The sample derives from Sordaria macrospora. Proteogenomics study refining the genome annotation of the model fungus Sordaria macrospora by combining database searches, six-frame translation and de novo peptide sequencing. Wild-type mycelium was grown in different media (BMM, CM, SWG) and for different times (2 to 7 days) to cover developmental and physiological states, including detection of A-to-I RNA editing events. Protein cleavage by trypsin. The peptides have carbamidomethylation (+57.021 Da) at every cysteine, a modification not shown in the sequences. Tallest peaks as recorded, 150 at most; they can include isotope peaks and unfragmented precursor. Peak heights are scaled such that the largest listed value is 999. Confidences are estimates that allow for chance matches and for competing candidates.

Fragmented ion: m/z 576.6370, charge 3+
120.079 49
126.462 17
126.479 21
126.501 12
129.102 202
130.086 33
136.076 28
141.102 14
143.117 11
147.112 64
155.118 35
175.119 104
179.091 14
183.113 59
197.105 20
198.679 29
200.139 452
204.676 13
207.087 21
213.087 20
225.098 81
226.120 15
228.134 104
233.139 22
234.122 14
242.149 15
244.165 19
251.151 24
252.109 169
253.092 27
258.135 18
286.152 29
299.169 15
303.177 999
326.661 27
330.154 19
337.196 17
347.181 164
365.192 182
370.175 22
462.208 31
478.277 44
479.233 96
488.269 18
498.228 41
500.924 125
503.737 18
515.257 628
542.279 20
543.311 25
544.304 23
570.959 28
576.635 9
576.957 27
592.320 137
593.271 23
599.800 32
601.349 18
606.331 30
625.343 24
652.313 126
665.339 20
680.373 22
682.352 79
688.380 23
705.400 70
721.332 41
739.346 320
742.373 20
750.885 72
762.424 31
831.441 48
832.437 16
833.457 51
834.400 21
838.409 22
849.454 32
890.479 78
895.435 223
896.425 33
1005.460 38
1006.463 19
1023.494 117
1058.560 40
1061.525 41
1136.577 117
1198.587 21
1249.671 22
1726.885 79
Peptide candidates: {"NIHNILQGVSHPDQR": "99%"}
PTMs: none; Elemental formula: C73H118N26O23; Explained intensity: 79%; Backbone bonds with an ion: 12 of 14; From protein: Glycosyl transferase family 1 domain-containing protein (SMACR_05699, A0A8S8ZNX9); Organism: Sordaria macrospora; Observed mass: 1726.889 Da; Order not shown by the fragments: N1-I2, P12-D13
Assigned peaks:
y1 +R	175.119
y2 +Q	303.177
y4 +PD	515.257
y4++	258.135
y5 +H	652.313
y5++	326.661
y6 +S	739.346
y6++	370.175
y7 +V	838.409
y8 +G	895.435
y9 +Q	1023.494
y10 +L	1136.577
y11 +I	1249.671
y11++	625.343
y12++ +N	682.352
y13++ +H	750.885
y13+++	500.924
b2 +NI	228.134
b3 +H	365.192
b4 +N	479.233
b5 +I	592.320
b6 +L	705.400
b7 +Q	833.457
b8 +G	890.479
y2-NH3	286.152
y4-NH3	498.228
y6-H2O	721.332
y9-NH3++	503.737
y13-NH3++	742.373
b3-H2O	347.181
b4-NH3	462.208
b6-NH3	688.380
b10-H2O	1058.560
a2	200.139
a3	337.196
precursor-NH3+++	570.959
precursor+++	576.635
int. SH-CO	197.105
int. SH-H2O	207.087
int. PD	213.087
int. SH	225.098
int. LQ	242.149
int. IH	251.151
int. HN	252.109
int. LQG	299.169
int. IHNI	478.277